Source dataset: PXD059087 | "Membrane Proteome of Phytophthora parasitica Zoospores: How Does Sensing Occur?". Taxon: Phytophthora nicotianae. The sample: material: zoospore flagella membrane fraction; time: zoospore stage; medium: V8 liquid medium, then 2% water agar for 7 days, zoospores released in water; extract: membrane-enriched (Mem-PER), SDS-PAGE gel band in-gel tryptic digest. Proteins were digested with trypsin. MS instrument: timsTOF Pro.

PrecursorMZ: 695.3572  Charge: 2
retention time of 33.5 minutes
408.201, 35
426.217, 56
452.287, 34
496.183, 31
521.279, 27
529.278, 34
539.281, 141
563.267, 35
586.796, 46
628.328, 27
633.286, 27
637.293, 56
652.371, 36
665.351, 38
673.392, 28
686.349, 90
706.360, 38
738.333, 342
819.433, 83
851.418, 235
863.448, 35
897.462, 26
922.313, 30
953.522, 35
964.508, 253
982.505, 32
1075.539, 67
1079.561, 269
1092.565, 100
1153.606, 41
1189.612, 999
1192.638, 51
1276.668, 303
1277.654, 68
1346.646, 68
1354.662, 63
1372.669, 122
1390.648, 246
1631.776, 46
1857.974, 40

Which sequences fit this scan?
[Acetyl]-ASPQLITEMETK
Certainty: 0.99

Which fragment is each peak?
y(7)(2+) = 426.217, PQLI internal = 452.287, b(5)-H2O = 521.279, b(5) = 539.281, y(10)-NH3(2+) = 586.796, y(5) = 637.293, b(6) = 652.371, precursor-H2O(2+) = 686.349, y(6) = 738.333, y(7) = 851.418, y(8) = 964.508, y(9)-NH3 = 1075.539, y(9) = 1092.565, y(10) = 1189.612, y(11) = 1276.668

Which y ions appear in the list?
y5, y6, y7, y8, y9, y10 and y11.

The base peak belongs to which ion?
The ion y(10) accounts for m/z 1189.612: the last 10 residues (PQLITEMETK), charge 1+.

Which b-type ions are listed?
b5 and b6.

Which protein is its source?
uracil phosphoribosyltransferase (AM587_10010219, W2MVJ4), residues 2 to 13; it is shared, with other genes numbering 2.